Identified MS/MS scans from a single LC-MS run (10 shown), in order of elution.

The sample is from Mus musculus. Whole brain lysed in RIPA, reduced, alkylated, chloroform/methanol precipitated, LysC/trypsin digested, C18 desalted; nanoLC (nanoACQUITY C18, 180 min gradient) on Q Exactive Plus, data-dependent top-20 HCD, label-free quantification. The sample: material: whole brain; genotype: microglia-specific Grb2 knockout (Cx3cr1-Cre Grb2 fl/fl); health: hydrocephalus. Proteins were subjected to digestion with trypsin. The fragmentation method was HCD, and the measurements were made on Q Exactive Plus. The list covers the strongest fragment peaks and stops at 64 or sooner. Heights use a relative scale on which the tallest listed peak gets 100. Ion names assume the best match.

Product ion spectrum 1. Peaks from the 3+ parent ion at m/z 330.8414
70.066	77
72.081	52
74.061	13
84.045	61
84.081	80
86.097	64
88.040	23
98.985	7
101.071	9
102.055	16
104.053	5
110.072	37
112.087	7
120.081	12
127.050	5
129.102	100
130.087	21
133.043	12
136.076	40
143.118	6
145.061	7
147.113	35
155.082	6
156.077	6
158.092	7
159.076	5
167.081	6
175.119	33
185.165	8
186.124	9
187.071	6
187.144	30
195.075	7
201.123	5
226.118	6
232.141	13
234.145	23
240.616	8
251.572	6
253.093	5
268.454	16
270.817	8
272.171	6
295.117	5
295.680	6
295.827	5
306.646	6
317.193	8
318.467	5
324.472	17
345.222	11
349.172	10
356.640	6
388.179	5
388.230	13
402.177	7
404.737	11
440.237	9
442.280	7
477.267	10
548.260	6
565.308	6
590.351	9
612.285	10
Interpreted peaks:
129.102  y1-H2O
84.081  Imm-K-NH3
86.097  Imm-L/I
84.045  Imm-E-H2O
72.081  Imm-V
147.113  y1
88.040  a1
234.145  y2
130.087  y1-NH3
102.055  Imm-E
74.061  y1^2
477.267  y4
349.172  y3
590.351  y5
145.061  a2
295.680  y5^2
Assignment: DGEVIKDSK [99%]

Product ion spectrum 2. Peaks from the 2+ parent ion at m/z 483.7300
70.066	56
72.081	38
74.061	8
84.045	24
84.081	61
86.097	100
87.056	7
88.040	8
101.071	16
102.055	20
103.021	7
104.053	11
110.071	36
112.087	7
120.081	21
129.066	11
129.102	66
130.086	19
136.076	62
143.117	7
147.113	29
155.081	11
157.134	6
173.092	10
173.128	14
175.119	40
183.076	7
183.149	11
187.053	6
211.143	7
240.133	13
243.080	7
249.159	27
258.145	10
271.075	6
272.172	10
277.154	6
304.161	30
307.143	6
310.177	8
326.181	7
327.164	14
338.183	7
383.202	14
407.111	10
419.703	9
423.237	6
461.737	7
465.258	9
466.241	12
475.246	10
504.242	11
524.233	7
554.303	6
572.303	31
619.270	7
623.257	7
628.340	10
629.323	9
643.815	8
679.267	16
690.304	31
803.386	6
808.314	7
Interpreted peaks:
86.097  Imm-L/I
136.076  Imm-Y
175.119  y1
690.304  y6
304.161  y2
249.159  a2
84.045  Imm-E-H2O
102.055  Imm-E
504.242  y4
88.040  Imm-D
619.270  y5
112.087  Imm-R-NH3
803.386  y7
277.154  b2
Assignment: YLADAEER [99%]

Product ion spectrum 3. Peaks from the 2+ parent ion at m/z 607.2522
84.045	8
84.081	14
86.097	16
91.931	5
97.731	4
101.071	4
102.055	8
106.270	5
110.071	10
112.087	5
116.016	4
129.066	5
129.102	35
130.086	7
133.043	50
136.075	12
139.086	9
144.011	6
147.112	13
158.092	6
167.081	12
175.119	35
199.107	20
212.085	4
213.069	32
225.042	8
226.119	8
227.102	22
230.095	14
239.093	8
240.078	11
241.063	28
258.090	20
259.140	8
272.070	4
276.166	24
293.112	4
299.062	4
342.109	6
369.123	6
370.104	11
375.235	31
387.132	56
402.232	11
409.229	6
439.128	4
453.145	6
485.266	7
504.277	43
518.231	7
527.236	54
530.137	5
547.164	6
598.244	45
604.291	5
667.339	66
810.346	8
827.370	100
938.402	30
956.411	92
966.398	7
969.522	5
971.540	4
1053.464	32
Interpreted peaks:
827.370  y6
956.411  y7
667.339  y5
387.132  b3
527.236  y8^2
133.043  a1
598.244  precursor-H2O^2
504.277  y4
175.119  y1
1053.464  y8
375.235  y3
938.402  y7-H2O
276.166  y2
227.102  int(PE)
258.090  b2
199.107  int(PE-CO)
230.095  a2
136.075  Imm-Y
240.078  b2-H2O
810.346  y6-NH3
84.045  Imm-E-H2O
259.140  y2-NH3
102.055  Imm-E
518.231  y8-H2O^2
369.123  b3-H2O
158.092  y1-NH3
547.164  b4
453.145  int(EC(cam)Y)
112.087  Imm-R-NH3
293.112  int(YE)
Assignment: C(cam)PEC(cam)YEVTR [99%]

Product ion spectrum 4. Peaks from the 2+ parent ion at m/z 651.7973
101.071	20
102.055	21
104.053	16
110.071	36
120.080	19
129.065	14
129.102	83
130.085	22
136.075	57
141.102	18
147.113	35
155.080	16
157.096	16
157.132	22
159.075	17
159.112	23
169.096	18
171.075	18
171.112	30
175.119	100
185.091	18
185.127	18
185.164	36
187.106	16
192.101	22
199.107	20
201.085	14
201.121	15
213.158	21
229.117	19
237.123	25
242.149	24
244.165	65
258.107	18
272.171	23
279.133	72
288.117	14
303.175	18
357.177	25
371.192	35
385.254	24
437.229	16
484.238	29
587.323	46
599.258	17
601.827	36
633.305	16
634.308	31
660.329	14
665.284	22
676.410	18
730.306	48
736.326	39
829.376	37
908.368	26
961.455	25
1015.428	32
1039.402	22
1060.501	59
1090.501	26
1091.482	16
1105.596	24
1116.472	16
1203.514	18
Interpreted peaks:
129.102  y1-H2O
136.075  Imm-Y
730.306  y6
829.376  y7
147.113  y1
1015.428  y9
484.238  y4
159.112  a2
130.085  y1-NH3
102.055  Imm-E
169.096  b2-H2O
1203.514  y11
599.258  y5
1116.472  y10
104.053  Imm-M
187.106  b2
288.117  int(TGE)
Assignment: VSTGEVMDYSSK [99%]

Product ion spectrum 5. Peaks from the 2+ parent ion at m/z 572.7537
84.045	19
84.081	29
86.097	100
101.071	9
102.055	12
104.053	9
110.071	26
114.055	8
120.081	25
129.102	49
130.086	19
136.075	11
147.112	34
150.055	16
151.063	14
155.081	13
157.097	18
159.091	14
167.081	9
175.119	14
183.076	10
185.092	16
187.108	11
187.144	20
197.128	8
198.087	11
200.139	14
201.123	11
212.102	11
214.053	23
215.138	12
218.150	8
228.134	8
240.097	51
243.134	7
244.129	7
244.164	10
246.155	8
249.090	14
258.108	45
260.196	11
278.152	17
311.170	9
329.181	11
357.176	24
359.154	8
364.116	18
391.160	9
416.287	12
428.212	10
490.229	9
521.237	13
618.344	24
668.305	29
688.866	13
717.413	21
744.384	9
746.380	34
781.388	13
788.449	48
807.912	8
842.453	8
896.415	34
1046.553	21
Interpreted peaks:
86.097  Imm-L/I
129.102  y1-H2O
147.112  y1
896.415  y7
668.305  y5
84.081  Imm-K-NH3
120.081  Imm-F
130.086  y1-NH3
84.045  Imm-E-H2O
364.116  b3
278.152  y2
185.092  b2-CH4SO
249.090  b2
781.388  y6
521.237  y4
102.055  Imm-E
391.160  int(FNE)
104.053  Imm-M
490.229  int(DIFN)
Assignment: TM(ox)DIFNEMK [99%]

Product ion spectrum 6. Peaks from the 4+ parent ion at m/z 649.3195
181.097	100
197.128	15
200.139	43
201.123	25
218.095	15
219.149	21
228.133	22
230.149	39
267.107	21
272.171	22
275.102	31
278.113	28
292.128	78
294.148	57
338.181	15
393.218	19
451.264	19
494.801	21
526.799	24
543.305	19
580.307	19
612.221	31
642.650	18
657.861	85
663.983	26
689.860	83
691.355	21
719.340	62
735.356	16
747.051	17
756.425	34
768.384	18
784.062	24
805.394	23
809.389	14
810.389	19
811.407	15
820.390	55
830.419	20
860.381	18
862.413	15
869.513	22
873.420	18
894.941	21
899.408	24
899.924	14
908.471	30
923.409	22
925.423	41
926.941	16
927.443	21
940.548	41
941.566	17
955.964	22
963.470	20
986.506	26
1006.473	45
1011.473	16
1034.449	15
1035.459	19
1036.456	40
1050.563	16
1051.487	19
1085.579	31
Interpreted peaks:
657.861  y11-CH4SO^2
689.860  y11^2
292.128  b2
294.148  y2
230.149  y2-CH4SO
275.102  b2-NH3
663.983  y16^3
526.799  y8^2
494.801  y8-CH4SO^2
894.941  y15-CH4SO^2
927.443  y15^2 M+1
830.419  y14-CH4SO^2
393.218  y3
451.264  int(LSIH)
768.384  y19^3
926.941  y15^2
338.181  int(SIH)
862.413  y14^2
Assignment: YQLSIHETEDPNDNRYLLVM(ox)K [90%]

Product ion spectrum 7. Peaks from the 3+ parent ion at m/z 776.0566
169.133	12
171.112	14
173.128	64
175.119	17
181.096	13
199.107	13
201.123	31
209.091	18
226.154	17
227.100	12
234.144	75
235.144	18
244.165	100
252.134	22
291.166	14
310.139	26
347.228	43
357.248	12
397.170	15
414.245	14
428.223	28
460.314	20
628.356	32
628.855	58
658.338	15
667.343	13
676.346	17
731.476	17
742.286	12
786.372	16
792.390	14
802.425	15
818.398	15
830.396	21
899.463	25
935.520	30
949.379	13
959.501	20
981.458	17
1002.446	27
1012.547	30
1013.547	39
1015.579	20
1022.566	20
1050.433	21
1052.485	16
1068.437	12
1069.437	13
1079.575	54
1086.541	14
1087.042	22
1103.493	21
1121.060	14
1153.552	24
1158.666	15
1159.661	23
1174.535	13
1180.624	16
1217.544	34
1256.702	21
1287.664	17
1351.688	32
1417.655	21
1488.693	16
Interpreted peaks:
1217.544  y12
428.223  y4
1002.446  y10
1087.042  y22^2 M+1
252.134  b3
1417.655  y14
1103.493  y11
830.396  y8
1488.693  y15
1086.541  y22^2
792.390  y16-H2O^2
291.166  y3
Assignment: GPPVSSLSLASLNTGDSESVHSGK [90%]

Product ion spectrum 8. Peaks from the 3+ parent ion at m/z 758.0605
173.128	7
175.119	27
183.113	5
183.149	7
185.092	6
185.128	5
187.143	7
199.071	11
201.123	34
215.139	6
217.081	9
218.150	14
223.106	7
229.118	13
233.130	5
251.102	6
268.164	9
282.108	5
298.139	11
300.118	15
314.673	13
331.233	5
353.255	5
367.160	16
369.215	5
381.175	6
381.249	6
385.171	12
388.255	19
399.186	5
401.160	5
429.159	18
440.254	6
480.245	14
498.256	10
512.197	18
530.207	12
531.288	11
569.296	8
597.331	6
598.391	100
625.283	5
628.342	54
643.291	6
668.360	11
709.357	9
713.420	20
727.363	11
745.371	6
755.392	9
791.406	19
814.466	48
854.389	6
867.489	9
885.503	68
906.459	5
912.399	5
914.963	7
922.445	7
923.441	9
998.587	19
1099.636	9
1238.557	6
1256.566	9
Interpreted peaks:
598.391  y6
885.503  y9
814.466  y8
201.123  y2-NH3
713.420  y7
388.255  y4
998.587  y10
429.159  int(PSDE)
300.118  int(PSD)
218.150  y2
530.207  int(PSDET)
385.171  b4-H2O
298.139  b3-H2O
199.071  b2-H2O
727.363  b8-H2O
498.256  b5-H2O
268.164  int(PLG)
755.392  y15-H2O^2
1099.636  y11
217.081  b2
1256.566  b13-H2O
867.489  y9-H2O
569.296  b6-H2O
187.143  int(TL-CO)
185.092  int(PS)
381.249  int(PLGL)
745.371  b8
643.291  int(PSDETL)
215.139  int(TL)
185.128  int(LA)
282.108  int(PSD-H2O)
331.233  y3
Assignment: ESVSLAGTPSDETLATDPLGLAK [99%]

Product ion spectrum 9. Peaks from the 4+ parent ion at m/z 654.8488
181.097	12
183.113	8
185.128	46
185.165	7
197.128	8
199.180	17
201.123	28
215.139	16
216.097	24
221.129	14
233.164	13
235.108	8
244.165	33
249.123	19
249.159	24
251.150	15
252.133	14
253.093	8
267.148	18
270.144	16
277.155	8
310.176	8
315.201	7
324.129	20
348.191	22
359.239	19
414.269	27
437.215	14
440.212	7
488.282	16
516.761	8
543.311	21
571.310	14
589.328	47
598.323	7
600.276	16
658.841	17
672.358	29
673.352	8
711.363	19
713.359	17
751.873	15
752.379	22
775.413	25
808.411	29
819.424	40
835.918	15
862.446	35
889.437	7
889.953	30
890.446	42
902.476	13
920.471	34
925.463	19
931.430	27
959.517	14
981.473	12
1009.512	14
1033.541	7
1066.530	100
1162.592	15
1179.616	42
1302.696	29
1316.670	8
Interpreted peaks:
819.424  y7
920.471  y8
244.165  a3
1302.696  y12
672.358  y6
201.123  b2
414.269  y4
216.097  int(SAG)
543.311  y5
711.363  b8-H2O
270.144  int(PTA)
571.310  b6
252.133  int(PTA-H2O)
902.476  y8-H2O
183.113  b2-H2O
440.212  b5-H2O
1033.541  y9
Assignment: LSAGELASLSASQVPTALTFEEPVAK [90%]
Likely also present: LAYIADHLGFSWTELAR [z=3] - b2 185.128, b3 348.191, y3 359.239, y4 488.282, y5 589.328, y6 775.413, y7 862.446, y8 1009.512, y9 1066.530, y10 1179.616, y11 1316.670

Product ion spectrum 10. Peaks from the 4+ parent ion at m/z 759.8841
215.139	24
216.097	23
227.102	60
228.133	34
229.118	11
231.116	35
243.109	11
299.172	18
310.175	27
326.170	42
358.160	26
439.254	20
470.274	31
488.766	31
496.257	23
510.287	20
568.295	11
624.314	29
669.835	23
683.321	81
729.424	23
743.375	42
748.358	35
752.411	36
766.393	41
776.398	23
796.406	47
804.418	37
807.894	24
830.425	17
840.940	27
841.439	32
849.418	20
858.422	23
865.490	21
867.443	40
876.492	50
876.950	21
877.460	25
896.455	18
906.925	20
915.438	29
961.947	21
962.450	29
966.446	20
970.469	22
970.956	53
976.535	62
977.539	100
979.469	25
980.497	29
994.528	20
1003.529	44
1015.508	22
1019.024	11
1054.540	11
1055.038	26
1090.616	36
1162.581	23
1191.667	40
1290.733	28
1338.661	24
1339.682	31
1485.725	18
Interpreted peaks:
683.321  int(PEVLED)
976.535  y7-H2O
970.956  y15-NH3^2
743.375  y11^2
326.170  int(PEV)
867.443  b8
752.411  b7
488.766  y7-H2O^2
915.438  y14^2
624.314  y4
310.175  y2
358.160  int(LED)
979.469  y15^2
1338.661  y10
807.894  y12^2
669.835  y10^2
496.257  y3
858.422  y13^2
970.469  y15-H2O^2
865.490  y6
994.528  y7
510.287  b5
906.925  y14-NH3^2
849.418  y13-H2O^2
439.254  int(PEVL)
1485.725  y11
568.295  int(PEVLE)
Assignment: LAPEVLEDLVQNTEFSEQELKQWYK [99%]